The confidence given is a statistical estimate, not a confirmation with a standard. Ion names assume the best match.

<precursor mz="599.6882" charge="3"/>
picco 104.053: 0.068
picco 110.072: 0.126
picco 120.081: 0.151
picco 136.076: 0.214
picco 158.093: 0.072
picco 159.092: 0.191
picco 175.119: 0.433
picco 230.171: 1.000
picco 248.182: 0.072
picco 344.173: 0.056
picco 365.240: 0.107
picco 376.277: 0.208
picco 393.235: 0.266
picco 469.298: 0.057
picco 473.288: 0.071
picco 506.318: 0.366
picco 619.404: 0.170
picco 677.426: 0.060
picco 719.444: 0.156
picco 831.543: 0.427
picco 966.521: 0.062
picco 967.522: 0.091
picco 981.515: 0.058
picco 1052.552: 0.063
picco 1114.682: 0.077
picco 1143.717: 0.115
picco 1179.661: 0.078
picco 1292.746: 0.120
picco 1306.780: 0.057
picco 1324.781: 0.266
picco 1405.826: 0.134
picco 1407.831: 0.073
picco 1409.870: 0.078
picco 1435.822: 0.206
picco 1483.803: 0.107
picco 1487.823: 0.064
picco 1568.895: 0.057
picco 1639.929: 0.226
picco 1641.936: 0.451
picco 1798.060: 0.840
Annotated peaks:
mz,ion
175.119,y1
831.543,y4
393.235,b1
506.318,b2
619.404,b3
966.521,b6
158.093,y1-NH3
344.173,y2-NH3
365.240,a1
104.053,imm. M
136.076,imm. Y
159.092,imm. W
230.171,whole tag
What it could be:
1) [TMT6plex]-YLLTMDK[TMT6plex]LWR - confident, 99%
PTMs: a TMT 6/10/11-plex tag on the N-terminus and a TMT 6/10/11-plex tag on K7; Elemental formula: C79[13C]8H139N17[15N]2O19S; Theoretical neutral mass: 1796.0424 Da; Precursor error: +0.2 ppm; Intensity explained: 46%; Cleavages seen: 5 of 9; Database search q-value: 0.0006; Source protein: SUMO-activating enzyme subunit 2 (UBA2, Q9UBT2); Stretches of unproven order: T4-D6, K7-W9

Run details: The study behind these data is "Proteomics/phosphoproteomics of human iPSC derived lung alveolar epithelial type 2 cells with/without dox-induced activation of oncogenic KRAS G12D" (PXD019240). In terms of species, the sample is from Homo sapiens. Recorded for this sample: strain: iPSC line with NKX2-1 GFP and SFTPC tdTomato reporters; material: iPSC-derived alveolar epithelial type 2 cells; genotype: doxycycline-inducible KRAS G12D in AAVS1; extract: whole proteome; tmt mix: doxycycline vs vehicle. Protease used: trypsin. Spectra were acquired on Q Exactive HF-X. The peak lists were processed by MaxQuant, which moves fragments of known charge to their 1+ m/z.